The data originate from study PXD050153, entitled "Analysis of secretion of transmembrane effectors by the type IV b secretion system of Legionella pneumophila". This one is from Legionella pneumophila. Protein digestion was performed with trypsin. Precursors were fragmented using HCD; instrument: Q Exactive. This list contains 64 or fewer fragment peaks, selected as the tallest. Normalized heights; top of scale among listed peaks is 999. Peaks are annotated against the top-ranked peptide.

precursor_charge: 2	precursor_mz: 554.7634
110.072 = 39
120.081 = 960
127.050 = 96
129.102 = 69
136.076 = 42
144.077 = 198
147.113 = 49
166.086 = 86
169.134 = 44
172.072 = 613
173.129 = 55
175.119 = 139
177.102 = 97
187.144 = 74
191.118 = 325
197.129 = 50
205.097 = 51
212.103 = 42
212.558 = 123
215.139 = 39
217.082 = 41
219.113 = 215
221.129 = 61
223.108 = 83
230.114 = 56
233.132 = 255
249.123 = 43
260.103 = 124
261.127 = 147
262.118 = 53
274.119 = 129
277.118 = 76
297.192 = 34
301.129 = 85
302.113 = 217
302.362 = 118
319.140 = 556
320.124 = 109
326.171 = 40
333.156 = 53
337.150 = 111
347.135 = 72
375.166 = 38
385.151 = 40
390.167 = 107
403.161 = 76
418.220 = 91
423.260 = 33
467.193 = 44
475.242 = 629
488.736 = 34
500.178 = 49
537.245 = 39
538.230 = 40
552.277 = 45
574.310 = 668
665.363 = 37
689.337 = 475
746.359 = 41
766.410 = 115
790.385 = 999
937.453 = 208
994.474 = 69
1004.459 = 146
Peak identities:
  175.12 y1
  418.22 y3
  475.24 y4
  574.31 y5
  689.34 y6
  790.39 y7
  937.45 y8
  994.47 y9
  172.07 b2
  319.14 b3
  488.74 y9-18^2+
  301.13 b3-18
  302.11 b3-17
  403.16 b4-17
  144.08 a2
  177.10 int(GF-28)
  205.10 int(GF)
  217.08 int(TD)
  221.13 int(FT-28)
  249.12 int(FT)
  120.08 imm F
Top hit: NGFTDVGGWR
Conf.: secure
Modifications: none
Calculated mass: 1107.5098 Da
Matched intensity: 64%
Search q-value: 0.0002
Termini: one end was not made by the enzyme